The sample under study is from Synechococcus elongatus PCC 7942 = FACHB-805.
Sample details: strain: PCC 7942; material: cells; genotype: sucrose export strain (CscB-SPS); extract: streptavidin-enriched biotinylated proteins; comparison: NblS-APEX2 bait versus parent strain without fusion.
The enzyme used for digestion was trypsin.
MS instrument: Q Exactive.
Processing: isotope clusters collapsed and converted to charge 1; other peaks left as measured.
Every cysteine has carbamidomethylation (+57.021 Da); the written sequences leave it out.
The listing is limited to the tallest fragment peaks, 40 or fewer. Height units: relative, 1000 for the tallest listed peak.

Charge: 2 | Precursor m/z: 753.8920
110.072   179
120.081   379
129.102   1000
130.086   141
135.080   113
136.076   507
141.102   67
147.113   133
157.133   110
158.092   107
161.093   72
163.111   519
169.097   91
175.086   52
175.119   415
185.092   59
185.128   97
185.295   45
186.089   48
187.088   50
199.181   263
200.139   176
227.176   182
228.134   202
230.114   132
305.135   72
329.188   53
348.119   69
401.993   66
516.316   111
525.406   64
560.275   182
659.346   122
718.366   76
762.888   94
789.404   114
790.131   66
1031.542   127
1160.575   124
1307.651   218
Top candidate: AKFEELASDLIDR (confident, 98%)
Elemental formula: C66H107N17O23 | Intensity explained: 28% | Bond coverage: 7 of 12 | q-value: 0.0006 | Residues the ladder does not order: A1-K2, E5-L6, S8-D9, L10-D12
Fragment matches: 175.119: y1 | 516.316: y4 | 1031.542: y9 | 1160.575: y10 | 1307.651: y11 | 200.139: b2 | 718.366: b6 | 789.404: b7 | 158.092: y1-NH3 | 120.081: immonium F